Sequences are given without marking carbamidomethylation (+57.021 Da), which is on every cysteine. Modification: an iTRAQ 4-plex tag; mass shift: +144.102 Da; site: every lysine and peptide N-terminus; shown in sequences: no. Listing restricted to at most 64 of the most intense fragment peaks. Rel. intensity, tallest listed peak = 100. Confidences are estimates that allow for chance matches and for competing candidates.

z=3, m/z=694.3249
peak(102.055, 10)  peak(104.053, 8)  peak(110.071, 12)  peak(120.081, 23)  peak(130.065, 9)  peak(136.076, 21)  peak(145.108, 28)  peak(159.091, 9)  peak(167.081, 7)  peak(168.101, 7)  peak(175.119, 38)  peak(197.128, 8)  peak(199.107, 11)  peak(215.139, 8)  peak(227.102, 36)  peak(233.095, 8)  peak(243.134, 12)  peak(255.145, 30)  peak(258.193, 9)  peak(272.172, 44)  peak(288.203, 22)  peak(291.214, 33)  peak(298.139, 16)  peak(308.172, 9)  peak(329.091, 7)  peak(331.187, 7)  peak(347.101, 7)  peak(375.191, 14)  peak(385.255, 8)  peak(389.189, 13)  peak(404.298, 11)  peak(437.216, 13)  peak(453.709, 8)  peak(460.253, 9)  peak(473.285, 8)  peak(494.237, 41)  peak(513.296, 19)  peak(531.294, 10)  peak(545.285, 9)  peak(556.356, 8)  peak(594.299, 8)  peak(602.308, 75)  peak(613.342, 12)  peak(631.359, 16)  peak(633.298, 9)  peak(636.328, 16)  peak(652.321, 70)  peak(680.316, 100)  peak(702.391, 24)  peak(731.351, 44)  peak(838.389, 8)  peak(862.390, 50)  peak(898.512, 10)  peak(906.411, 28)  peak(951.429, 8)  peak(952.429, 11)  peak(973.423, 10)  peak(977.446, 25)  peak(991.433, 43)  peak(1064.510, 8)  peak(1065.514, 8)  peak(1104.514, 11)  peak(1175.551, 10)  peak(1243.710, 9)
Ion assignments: immonium E at 102.055, immonium M at 104.053, immonium Y at 136.076, tag ion at 145.108, immonium W at 159.091, y1 at 175.119, PE-28 internal at 199.107, LE-28 internal at 215.139, PE internal at 227.102, LE internal at 243.134, y2-17 at 255.145, y2 at 272.172, PEA internal at 298.139, b1 at 308.172, EGC-18 internal at 329.091, EGC internal at 347.101, y3 at 385.255, b2 at 437.216, b3 at 494.237, y4 at 545.285, y5 at 602.308, a4 at 652.321, b4 at 680.316, y6 at 731.351, y7 at 862.390, b6 at 906.411, y8-18 at 973.423, b7 at 977.446, y8 at 991.433, y9 at 1104.514, y10 at 1175.551
First choice: YEGWPEALEMEGCIPR
Confidence in the match: very high, 99%
PTMs: only the fixed ones
Elemental formula: C89[13C]3H137N22[15N]O28S2
Theoretical neutral mass: 2079.9516 Da
Explained intensity: 68%
Backbone bonds with an ion: 14 of 15
Protein match: Protein FAM3A (Fam3a, Q9D8T0)
Residues: 210-225
Protein's organism: Mus musculus
Neutral mass: 2079.953 Da

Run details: The biological material was derived from Mus musculus. Conditions of this sample: material: sperm; itraq mix: Cmtm4 knockout and wild type. The digest was prepared with trypsin. Instrument used: Q Exactive.